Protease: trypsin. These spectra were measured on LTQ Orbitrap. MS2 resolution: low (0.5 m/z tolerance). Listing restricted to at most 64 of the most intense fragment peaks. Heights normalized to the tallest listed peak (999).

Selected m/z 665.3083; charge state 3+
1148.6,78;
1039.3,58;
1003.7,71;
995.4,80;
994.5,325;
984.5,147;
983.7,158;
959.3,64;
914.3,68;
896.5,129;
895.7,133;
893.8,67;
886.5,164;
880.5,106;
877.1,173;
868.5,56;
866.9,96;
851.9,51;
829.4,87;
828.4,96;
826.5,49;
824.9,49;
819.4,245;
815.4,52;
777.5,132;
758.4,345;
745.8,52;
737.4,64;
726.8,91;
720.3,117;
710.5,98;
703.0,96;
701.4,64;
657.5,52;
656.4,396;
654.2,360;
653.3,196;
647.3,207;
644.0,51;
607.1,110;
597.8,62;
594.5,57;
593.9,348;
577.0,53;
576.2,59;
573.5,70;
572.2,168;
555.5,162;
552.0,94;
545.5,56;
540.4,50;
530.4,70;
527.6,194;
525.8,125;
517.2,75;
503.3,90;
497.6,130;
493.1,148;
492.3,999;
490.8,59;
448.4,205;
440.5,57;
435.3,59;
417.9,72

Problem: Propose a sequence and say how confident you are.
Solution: QLGFRGS[Phospho]NAPGAGEPSGPSK 99%

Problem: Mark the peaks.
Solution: y11²⁺ at 492.3; y8 at 758.4; b9-NH3 at 994.5; b13²⁺ at 647.3; y18²⁺ at 877.1; y6 at 572.2; y10 at 886.5; y11 at 983.7; b14-H2O²⁺ at 703.0; b9-NH3+i at 995.4; y7 at 701.4; b7 at 826.5

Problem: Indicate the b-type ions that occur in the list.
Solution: b7 and b13.